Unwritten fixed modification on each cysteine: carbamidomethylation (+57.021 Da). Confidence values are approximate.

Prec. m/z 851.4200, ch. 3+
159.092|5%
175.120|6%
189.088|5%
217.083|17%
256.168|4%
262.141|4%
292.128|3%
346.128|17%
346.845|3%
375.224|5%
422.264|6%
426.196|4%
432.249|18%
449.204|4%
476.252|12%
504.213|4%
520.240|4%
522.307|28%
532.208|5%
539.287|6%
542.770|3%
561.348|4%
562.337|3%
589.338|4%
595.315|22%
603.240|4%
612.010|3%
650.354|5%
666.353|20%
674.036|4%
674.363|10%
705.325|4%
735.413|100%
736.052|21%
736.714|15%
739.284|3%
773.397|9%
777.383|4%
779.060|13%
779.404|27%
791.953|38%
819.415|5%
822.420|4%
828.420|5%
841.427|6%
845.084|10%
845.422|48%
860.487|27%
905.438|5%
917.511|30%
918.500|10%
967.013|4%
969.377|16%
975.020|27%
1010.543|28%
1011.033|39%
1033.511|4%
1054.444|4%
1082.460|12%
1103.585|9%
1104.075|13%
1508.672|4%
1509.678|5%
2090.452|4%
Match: SEEWADNHLPLTDAELARIATSL, very likely
Chemical formula: C111H174N30O39 | Calculated mass: 2551.2554 Da | Matched intensity: 29% | Neutral mass: 2551.238 Da | Order taken from the database: D6-H8, P10-D13, A14-L23
Annotated peaks: {"immonium W": 159.092, "a2": 189.088, "b2": 217.083, "b3": 346.128, "a4": 504.213, "b4": 532.208, "b5": 603.240, "y21+++": 779.404, "y22+++": 822.420, "precursor-H2O+++": 845.422, "y18-NH3++": 967.013, "b8": 969.377, "y19++": 1011.033, "b9": 1082.460, "y20++": 1104.075, "b13": 1508.672, "b13 M+1": 1509.678}

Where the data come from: This one is from Homo sapiens. Acquired with HCD fragmentation.